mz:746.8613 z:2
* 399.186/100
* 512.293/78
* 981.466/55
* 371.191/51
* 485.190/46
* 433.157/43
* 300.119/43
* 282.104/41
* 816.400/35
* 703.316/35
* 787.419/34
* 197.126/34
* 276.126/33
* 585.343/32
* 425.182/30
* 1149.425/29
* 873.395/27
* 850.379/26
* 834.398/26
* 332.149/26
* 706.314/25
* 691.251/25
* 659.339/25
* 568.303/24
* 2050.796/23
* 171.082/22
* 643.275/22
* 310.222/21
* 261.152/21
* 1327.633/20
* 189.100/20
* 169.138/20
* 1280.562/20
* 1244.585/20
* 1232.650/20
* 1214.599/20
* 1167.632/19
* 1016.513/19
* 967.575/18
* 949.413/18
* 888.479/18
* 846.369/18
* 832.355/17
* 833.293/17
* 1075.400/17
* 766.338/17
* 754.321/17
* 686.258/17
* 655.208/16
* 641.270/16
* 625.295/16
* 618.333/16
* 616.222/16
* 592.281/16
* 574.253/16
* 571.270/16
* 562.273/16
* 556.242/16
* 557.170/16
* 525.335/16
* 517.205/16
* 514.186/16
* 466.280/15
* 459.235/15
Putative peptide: SDPVIFQTQSEEL [99%]
Modified residues: none | Calculated mass: 1491.7093 Da | Precursor mass error: -0.8 ppm | Share of listed intensity explained: 38% | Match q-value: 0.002 | Order taken from the database: S1-P3, S10-E11, E12-L13
Fragment assignments:
* 399.186/100 <b4+>
* 512.293/78 <b5+>
* 981.466/55 <y8+>
* 371.191/51 <a4+>
* 485.190/46 <unassigned>
* 433.157/43 <unassigned>
* 300.119/43 <b3+>
* 282.104/41 <b3-H2O+>
* 816.400/35 <y7-H2O+>
* 703.316/35 <unassigned>
* 787.419/34 <b7+>
* 197.126/34 <unassigned>
* 276.126/33 <unassigned>
* 585.343/32 <internal PVIFQ>
* 425.182/30 <unassigned>
* 1149.425/29 <unassigned>
* 873.395/27 <unassigned>
* 850.379/26 <unassigned>
* 834.398/26 <y7+>
* 332.149/26 <unassigned>
* 706.314/25 <y6+>
* 691.251/25 <unassigned>
* 659.339/25 <b6+>
* 568.303/24 <unassigned>
* 2050.796/23 <unassigned>
* 171.082/22 <unassigned>
* 643.275/22 <unassigned>
* 310.222/21 <unassigned>
* 261.152/21 <y2+>
* 1327.633/20 <unassigned>
* 189.100/20 <unassigned>
* 169.138/20 <unassigned>
* 1280.562/20 <unassigned>
* 1244.585/20 <unassigned>
* 1232.650/20 <unassigned>
* 1214.599/20 <b11-H2O+>
* 1167.632/19 <unassigned>
* 1016.513/19 <b9+>
* 967.575/18 <unassigned>
* 949.413/18 <unassigned>
* 888.479/18 <b8+>
* 846.369/18 <unassigned>
* 832.355/17 <unassigned>
* 833.293/17 <unassigned>
* 1075.400/17 <unassigned>
* 766.338/17 <unassigned>
* 754.321/17 <unassigned>
* 686.258/17 <unassigned>
* 655.208/16 <unassigned>
* 641.270/16 <unassigned>
* 625.295/16 <unassigned>
* 618.333/16 <unassigned>
* 616.222/16 <unassigned>
* 592.281/16 <unassigned>
* 574.253/16 <unassigned>
* 571.270/16 <unassigned>
* 562.273/16 <unassigned>
* 556.242/16 <unassigned>
* 557.170/16 <unassigned>
* 525.335/16 <unassigned>
* 517.205/16 <unassigned>
* 514.186/16 <unassigned>
* 466.280/15 <unassigned>
* 459.235/15 <unassigned>

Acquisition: The specimen is from Homo sapiens. No protease step here; the peptides were measured undigested. For these measurements the instrument was TripleTOF 5600.